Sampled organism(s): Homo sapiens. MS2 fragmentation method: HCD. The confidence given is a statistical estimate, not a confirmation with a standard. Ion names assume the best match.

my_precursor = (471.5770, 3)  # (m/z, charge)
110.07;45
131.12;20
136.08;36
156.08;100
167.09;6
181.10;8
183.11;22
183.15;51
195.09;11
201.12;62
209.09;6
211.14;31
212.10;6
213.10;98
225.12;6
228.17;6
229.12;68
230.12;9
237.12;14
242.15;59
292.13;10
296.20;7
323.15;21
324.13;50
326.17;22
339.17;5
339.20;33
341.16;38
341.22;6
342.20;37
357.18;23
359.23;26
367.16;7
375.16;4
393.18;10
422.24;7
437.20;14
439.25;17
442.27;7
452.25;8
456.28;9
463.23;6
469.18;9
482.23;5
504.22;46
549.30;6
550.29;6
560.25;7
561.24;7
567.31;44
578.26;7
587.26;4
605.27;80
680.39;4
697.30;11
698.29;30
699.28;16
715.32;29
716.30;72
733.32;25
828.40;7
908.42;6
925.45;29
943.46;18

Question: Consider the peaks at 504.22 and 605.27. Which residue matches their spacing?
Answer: They sit 101.05 apart, and that matches threonine (T) (residue mass 101.05).

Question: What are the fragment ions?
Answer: Imm-H at 110.07, Imm-Y at 136.08, y1 at 156.08, PL-CO internal at 183.15, y2-H2O at 195.09, a2 at 201.12, PL internal at 211.14, y2 at 213.10, b2 at 229.12, LQ internal at 242.15, YQ internal at 292.13, y3-H2O at 323.15, y3-NH3 at 324.13, LQP internal at 339.20, y3 at 341.16, b3 at 342.20, DLQ internal at 357.18, QTY-H2O internal at 375.16, QTY internal at 393.18, b4-H2O at 452.25, y8-H2O^2+ at 463.23, y4 at 504.22, b5-H2O at 549.30, b5-NH3 at 550.29, b5 at 567.31, y5-H2O at 587.26, y5 at 605.27, b6 at 680.39, y6-H2O at 715.32, y6-NH3 at 716.30, y6 at 733.32, y7-H2O at 828.40, y8-H2O at 925.45, y8 at 943.46

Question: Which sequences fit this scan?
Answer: LDLQPLQTYQGH (99%)

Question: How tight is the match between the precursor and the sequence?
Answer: From the calculated m/z, 471.5771, an error of -0.3 ppm follows.

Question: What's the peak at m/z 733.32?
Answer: m/z 733.32 is y6: the last 6 residues (QTYQGH), charge 1+.

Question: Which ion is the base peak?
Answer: m/z 156.08 is y1: the last residue (H), charge 1+.